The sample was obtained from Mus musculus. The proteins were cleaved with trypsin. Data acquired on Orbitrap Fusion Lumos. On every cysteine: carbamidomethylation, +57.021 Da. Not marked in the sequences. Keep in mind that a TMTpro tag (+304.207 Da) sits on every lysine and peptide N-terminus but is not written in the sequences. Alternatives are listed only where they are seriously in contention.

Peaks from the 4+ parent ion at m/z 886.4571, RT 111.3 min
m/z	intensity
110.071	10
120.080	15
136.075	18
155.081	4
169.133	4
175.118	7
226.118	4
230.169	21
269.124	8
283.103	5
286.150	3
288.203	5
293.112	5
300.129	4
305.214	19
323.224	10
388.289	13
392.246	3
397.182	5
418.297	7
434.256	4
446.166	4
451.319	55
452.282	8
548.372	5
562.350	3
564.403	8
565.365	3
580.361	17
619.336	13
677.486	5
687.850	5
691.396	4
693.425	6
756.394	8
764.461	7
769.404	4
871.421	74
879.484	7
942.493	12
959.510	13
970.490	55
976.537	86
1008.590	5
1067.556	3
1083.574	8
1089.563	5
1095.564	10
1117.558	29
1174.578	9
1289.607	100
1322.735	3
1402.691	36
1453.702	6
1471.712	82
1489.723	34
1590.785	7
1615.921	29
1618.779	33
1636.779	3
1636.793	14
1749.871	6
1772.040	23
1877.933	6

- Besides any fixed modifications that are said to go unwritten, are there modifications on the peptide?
  No.

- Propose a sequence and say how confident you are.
  EGQHDVFGDISFLQGNYELLPGNQEK (confidence 99%)

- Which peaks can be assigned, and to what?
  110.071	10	imm. H
120.080	15	imm. F
136.075	18	imm. Y
155.081	4	int(PG)
169.133	4	?
175.118	7	?
226.118	4	?
230.169	21	?
269.124	8	int(PGN)
283.103	5	?
286.150	3	?
288.203	5	?
293.112	5	int(YE)
300.129	4	int(QGN)
305.214	19	cleaved tag
323.224	10	?
388.289	13	?
392.246	3	?
397.182	5	int(PGNQ)
418.297	7	?
434.256	4	b1
446.166	4	?
451.319	55	y1
452.282	8	?
548.372	5	?
562.350	3	y2-H2O
564.403	8	?
565.365	3	?
580.361	17	y2
619.336	13	b3
677.486	5	?
687.850	5	?
691.396	4	y3-NH3
693.425	6	?
756.394	8	b4
764.461	7	?
769.404	4	?
871.421	74	b5
879.484	7	y5
942.493	12	a6
959.510	13	y6-NH3
970.490	55	b6
976.537	86	y6
1008.590	5	?
1067.556	3	?
1083.574	8	?
1089.563	5	a7
1095.564	10	?
1117.558	29	b7
1174.578	9	b8
1289.607	100	b9
1322.735	3	?
1402.691	36	b10
1453.702	6	?
1471.712	82	b11-H2O
1489.723	34	b11
1590.785	7	?
1615.921	29	?
1618.779	33	b12-H2O
1636.779	3	?
1636.793	14	b12
1749.871	6	b13
1772.040	23	?
1877.933	6	b14

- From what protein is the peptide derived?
  Cdc42 effector protein 3 (Cdc42ep3, Q9CQC5), residues 47 to 72.

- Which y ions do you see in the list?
  y1, y2, y5 and y6.